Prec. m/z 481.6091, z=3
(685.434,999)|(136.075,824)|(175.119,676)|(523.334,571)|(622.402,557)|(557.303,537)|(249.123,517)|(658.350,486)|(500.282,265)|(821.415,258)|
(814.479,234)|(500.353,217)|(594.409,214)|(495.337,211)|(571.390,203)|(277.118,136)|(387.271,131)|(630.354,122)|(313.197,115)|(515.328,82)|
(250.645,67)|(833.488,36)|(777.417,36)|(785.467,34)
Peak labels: 175.119 (y1 +R); 500.282 (y4 +PLD); 250.645 (y4(2+)); 557.303 (y5 +G); 658.350 (y6 +T); 821.415 (y7 +Y); 313.197 (b3 +GRV); 523.334 (b5 +PI); 622.402 (b6 +V); 785.467 (b7 +Y); 495.337 (a5); 594.409 (a6); 136.075 (immonium Y)
ID: GRVPIVYTGPLDR, probability 99%
Elemental formula: C65H107N19O18
Calculated mass: 1441.8041 Da
Error: +0.9 ppm
Matched intensity: 64%
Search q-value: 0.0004
Measured neutral mass: 1441.805 Da

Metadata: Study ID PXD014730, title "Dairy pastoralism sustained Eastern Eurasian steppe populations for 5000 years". Recorded for this sample: organism: Homo sapiens (ancient); material: dental calculus; extract: demineralized, SP3 protein extraction. Protein cleavage by trypsin. Mass spectrometer used: Q Exactive.